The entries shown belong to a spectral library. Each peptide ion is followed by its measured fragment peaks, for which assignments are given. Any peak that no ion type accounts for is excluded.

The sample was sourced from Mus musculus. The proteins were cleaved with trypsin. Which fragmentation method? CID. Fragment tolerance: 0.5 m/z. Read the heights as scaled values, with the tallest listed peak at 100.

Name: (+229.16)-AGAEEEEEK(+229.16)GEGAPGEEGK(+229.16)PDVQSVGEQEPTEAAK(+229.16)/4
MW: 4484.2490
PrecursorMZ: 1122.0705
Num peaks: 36
447.4 5 y2
518.3 6 y3
647.2 4 y4
716.4 7 b9++
748.5 4 y5
809.4 11 b11++
845.3 42 y6
846.3 16 y6 13C
858.3 23 b19+++
873.8 26 b13++
929.2 100 b21+++
945.2 3 b7
974.5 7 y7
1004.8 22 b23+++
1033.8 17 b24+++
1074.3 5 b8
1079.4 20 b17++
1102.6 6 y8
1138.0 10 y27+++
1165.1 17 y18++
1171.3 19 b28+++
1229.3 5 y19++
1286.7 12 b19++
1288.5 16 y10
1289.6 9 y10 13C
1323.6 14 b32+++
1371.2 44 y22++
1393.0 10 b21++
1434.7 4 y24++
1474.7 6 y12
1475.6 3 y12 13C
1506.4 3 b23++
1701.8 14 y14
1702.8 10 y14 13C
1745.7 5 b13
1746.8 5 b13 13C
Estimated confidence: very high, 99%